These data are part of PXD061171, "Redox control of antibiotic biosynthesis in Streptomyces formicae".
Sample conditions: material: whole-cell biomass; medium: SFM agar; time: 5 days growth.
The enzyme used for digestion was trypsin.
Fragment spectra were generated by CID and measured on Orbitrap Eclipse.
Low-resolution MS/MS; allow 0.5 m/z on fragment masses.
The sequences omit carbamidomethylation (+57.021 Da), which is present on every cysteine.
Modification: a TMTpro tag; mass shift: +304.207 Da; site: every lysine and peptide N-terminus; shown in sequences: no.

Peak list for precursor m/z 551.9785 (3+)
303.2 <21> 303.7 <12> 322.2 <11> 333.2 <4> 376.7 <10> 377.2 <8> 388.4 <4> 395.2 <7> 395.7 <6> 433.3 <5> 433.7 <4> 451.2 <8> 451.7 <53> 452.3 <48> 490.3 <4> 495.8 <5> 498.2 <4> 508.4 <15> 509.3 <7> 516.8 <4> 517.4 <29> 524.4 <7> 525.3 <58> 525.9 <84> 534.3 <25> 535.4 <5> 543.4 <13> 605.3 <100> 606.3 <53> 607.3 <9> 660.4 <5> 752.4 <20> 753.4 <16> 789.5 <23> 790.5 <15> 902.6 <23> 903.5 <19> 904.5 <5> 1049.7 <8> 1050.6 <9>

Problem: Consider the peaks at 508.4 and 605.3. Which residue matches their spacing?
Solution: Between the peaks lies a gap of 96.9, matching proline (P), for which the residue mass is 97.1.

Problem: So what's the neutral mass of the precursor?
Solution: 1652.914 Da = 3 × (m/z − 1.00728).

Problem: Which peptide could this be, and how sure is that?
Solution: ELLELFPADFR
Reliability: very high, 99%

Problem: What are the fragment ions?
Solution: y5^2 = 303.2, y2 = 322.2, y6^2 = 376.7, b4^2 = 395.2, y7^2 = 433.3, b5^2 = 451.7, y4-18 = 490.3, y4 = 508.4, y4 M+1 = 509.3, b6^2 = 525.3, y5 = 605.3, b3 = 660.4, y6 = 752.4, b4 = 789.5, b4 M+1 = 790.5, b5 = 902.6, b6 = 1049.7

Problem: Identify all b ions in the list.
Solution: b3, b4, b5 and b6.